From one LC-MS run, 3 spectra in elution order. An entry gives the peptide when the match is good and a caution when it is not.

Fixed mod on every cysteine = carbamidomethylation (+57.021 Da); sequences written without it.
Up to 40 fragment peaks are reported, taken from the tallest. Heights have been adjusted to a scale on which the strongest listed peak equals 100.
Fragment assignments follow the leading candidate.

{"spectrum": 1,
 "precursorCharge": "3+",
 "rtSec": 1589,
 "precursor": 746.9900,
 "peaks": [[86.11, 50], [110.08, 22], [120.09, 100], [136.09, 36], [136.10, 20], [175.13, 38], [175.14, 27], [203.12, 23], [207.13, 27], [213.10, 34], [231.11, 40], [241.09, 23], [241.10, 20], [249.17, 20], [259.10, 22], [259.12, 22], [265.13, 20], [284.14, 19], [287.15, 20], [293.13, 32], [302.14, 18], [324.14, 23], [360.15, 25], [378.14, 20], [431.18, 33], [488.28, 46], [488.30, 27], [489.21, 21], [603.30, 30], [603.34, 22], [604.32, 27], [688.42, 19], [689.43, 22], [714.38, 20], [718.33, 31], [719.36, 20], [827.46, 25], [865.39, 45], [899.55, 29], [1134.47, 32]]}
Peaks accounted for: y(1) at 175.13, y(4) at 488.28, y(5) at 603.30, y(6) at 718.33, y(6)++ at 360.15, y(7) at 865.39, b(3) at 302.14, b(4) at 431.18, y(2)-NH3 at 287.15, b(3)-H2O at 284.14, immonium L/I at 86.11, immonium F at 120.09, immonium Y at 136.09
Best candidate: ATEEIYEGFADM[Oxidation]FDDLAER with an M+1 precursor, 90%

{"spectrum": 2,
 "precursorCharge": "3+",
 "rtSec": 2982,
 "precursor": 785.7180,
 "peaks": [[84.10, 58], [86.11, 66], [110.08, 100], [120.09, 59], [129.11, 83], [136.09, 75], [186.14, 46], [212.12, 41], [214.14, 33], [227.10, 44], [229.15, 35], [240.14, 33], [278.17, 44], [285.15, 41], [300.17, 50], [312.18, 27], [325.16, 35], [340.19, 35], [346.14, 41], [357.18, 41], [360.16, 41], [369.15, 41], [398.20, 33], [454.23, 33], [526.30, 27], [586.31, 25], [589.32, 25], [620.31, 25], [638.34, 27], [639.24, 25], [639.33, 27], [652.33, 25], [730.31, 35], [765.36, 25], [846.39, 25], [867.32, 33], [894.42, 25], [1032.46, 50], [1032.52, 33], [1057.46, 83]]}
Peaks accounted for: y(6) at 765.36, y(7) at 894.42, y(8) at 1057.46, b(4) at 357.18, y(5)-NH3 at 620.31, a(3) at 214.14, a(6) at 589.32, immonium L/I at 86.11, immonium F at 120.09, immonium Y at 136.09
Best candidate: GLADIFPEINEVYEQGLYER, 35%

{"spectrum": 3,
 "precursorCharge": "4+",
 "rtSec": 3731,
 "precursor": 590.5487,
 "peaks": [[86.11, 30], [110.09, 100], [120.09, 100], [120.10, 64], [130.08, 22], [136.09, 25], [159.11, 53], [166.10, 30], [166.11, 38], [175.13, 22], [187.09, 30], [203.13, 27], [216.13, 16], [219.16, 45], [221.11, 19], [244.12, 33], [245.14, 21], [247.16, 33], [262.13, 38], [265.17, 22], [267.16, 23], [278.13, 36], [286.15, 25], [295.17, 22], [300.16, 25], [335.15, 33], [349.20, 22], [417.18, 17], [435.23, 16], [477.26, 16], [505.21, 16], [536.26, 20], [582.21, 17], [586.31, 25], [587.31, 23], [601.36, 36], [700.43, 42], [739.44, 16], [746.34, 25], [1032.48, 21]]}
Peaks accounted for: y(5)++ at 335.15, y(7)++ at 435.23, y(12)++ at 700.43, b(2) at 187.09, b(3) at 300.16, b(13)++ at 746.34, y(1)-NH3 at 130.08, y(4)-NH3 at 505.21, a(2) at 159.11, prec-H2O++++ at 586.31, immonium L/I at 86.11, immonium F at 120.09, immonium Y at 136.09
Best candidate: DALIQYQKDTQVSSIFNNFK, 70%

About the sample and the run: The sample: organism: Helicobacter pylori. The proteins underwent trypsin digestion. Low-resolution MS/MS; allow 0.5 m/z on fragment masses.